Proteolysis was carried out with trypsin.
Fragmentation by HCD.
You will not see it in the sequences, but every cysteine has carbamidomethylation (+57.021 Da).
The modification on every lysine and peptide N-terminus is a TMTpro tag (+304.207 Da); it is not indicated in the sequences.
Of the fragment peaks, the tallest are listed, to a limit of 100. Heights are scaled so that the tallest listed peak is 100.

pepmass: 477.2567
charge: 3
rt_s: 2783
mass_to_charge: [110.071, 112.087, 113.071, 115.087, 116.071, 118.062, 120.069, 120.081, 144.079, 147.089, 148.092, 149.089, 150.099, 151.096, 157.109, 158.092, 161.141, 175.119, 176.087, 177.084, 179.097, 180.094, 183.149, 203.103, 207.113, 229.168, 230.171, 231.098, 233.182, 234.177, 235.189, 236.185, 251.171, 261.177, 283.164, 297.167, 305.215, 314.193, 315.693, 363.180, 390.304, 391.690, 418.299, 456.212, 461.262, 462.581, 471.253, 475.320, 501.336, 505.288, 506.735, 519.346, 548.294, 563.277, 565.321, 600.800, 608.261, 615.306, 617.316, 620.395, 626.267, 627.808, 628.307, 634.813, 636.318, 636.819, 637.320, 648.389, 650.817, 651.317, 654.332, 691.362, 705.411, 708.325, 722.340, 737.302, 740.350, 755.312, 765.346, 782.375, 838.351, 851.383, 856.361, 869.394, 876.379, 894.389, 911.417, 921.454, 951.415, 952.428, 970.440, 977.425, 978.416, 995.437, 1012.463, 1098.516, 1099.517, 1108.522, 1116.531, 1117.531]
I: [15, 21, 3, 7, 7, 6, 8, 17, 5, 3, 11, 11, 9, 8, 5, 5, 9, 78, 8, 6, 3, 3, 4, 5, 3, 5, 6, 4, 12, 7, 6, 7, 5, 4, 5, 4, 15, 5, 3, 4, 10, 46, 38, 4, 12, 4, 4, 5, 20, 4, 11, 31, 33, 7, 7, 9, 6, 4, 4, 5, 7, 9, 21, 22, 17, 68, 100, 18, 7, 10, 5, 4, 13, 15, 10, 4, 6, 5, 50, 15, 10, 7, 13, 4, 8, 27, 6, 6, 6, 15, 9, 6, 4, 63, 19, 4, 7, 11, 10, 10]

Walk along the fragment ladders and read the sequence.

The neutral mass is 1428.748 Da for the 3+ precursor at m/z 477.2567.

y ladder as read from the C-terminus, with water plus a proton (19.018) as the base:
y1 175.119: +156.101 = R
y? 565.321: +390.202 = a stretch of undetermined residues
y? 782.375: +217.054 = tentatively C(+57.02) + G, order unknown
y? 911.417: +129.042 = E
y? 1012.463: +101.046 = T
Delta (MH+ - last y): 417.29 = L/I with the terminal +304.21

With a proton (1.007) as the starting point, the b ladder from the N-terminus reads:
b1 418.299: +417.292 = L/I with the terminal +304.21
b2 519.346: +101.047 = T
b3 648.389: +129.043 = E
b4 705.411: +57.022 = G

b 705.411 plus y 565.321 differs from the neutral mass plus two protons by 160.03 = C(+57.02)

Sequence with mass gaps: LTEGC[390.202]R. L is written for L/I.

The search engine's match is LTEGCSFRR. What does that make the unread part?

- SFR: calculated 390.202, observed 390.202
Peptide mass: 1428.747 Da (calculated).

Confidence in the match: 99%
Ions assigned: 112.087 = immonium R-17; 120.081 = immonium F; 157.109 = y(1)-18; 158.092 = y(1)-17; 175.119 = y(1); 203.103 = internal-TE-28; 231.098 = internal-TE; 283.164 = y(4)^2+; 305.215 = whole tag; 314.193 = y(2)-17; 363.180 = y(5)^2+; 390.304 = a(1); 391.690 = y(6)^2+; 418.299 = b(1); 456.212 = y(7)^2+; 461.262 = y(3)-17; 471.253 = p-18^3+; 501.336 = b(2)-18; 506.735 = y(8)^2+; 519.346 = b(2); 548.294 = y(4)-17; 565.321 = y(4); 620.395 = a(3); 648.389 = b(3); 705.411 = b(4); 708.325 = y(5)-17; 765.346 = y(6)-17; 782.375 = y(6); 894.389 = y(7)-17; 911.417 = y(7); 995.437 = y(8)-17; 1012.463 = y(8)